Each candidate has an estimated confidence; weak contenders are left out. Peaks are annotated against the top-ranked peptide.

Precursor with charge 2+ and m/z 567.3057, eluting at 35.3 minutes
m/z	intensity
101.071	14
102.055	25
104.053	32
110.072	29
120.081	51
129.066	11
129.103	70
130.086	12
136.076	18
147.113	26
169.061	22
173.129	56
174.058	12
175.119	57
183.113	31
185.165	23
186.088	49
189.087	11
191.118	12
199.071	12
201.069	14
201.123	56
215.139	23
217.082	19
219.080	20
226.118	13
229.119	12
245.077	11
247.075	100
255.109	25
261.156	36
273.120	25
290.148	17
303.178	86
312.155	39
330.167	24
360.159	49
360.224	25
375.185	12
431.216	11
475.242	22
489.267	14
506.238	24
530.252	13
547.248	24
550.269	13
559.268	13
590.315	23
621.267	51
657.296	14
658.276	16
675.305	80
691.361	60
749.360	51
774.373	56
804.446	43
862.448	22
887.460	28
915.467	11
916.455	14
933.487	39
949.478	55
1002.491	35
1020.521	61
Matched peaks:
ion	m/z
y1	147.113
y2	261.156
y3	360.224
y4	489.267
y5	590.315
y6	691.361
y7	804.446
y8	933.487
y9	1020.521
b2	201.123
b3	330.167
y1-H2O	129.103
y1-NH3	130.086
y8-NH3	916.455
b2-H2O	183.113
b3-H2O	312.155
a2	173.129
int. SELT	431.216
imm E	102.055
Sequences that fit: {"ISELTTEVNK": 0.99}
Modifications: none; Calculated monoisotopic mass: 1132.5976 Da; Precursor mass error: -0.6 ppm; Intensity explained: 34%; Bond coverage: 9 of 9; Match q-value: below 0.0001; Residues the ladder does not order: none
Probable second peptide in the scan: MDLVQEDQR (2+, m/z 567.27): y1 175.119, b2 247.075, y2 303.178, b3 360.159, y4 547.248, y5 675.305, y6 774.373, y7 887.460, y8 1002.491

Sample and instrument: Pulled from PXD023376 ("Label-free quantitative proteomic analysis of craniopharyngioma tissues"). In terms of species, the sample is from Homo sapiens. Label-free proteomic comparison of the two craniopharyngioma subtypes, adamantinomatous (ACP) and papillary (PCP), using frozen tumor tissue. Six ACP and six PCP tumors were each analysed by single-run LC-MS/MS to find subtype-associated protein changes. Sample conditions: material: tumor tissue; clinical group: adamantinomatous craniopharyngioma. Digest: trypsin. Instrument = Q Exactive Plus; fragmentation = HCD.